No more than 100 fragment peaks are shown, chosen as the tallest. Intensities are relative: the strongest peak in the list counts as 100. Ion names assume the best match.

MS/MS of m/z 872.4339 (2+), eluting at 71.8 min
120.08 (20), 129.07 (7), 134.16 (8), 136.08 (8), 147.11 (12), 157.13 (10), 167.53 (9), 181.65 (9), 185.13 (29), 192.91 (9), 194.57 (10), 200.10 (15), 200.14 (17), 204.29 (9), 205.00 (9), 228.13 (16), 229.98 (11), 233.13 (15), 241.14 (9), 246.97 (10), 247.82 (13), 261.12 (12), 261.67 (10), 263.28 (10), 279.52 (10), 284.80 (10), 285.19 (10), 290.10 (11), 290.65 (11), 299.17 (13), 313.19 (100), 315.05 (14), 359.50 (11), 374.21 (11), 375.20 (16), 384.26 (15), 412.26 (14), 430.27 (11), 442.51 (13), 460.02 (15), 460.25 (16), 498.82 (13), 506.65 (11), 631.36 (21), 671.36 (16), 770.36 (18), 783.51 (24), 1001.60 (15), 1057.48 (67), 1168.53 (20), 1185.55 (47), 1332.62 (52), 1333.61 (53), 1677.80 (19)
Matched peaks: 147.11: y1; 770.36: y6; 1057.48: y8; 1185.55: y9; 1332.62: y10; 185.13: b2; 313.19: b3; 412.26: b4; 1168.53: y9-NH3; 157.13: a2; 285.19: a3; 384.26: a4; 200.10: int. AQ; 200.14: int. QV-CO; 228.13: int. QV; 299.17: int. AQV; 375.20: int. QVF; 120.08: imm. F; 136.08: imm. Y; 1333.61: y10 13C
What it could be:
* LAQVFQWTTTEEYK (confident, 99%)
Mods: none; Monoisotopic mass: 1742.8516 Da; Matched intensity: 58%; Cleavages seen: 7 of 13; From protein: Nitrogenase molybdenum-iron protein beta chain (THSYN_08875, A0A2K8U641); Neutral mass: 1742.853 Da

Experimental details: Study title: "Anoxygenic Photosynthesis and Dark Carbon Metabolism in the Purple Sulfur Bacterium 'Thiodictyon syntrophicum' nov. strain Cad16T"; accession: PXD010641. Sampled organism(s): Candidatus Thiodictyon syntrophicum str. Cad16. Sample conditions: strain: Cad16T; genome: GCA_002813775.1; material: cells from in situ dialysis bag culture; medium: autotrophic Pfennig's medium II; setting: Lake Cadagno chemocline, in situ. The digestion used trypsin. MS instrument: Q Exactive | fragmentation: HCD.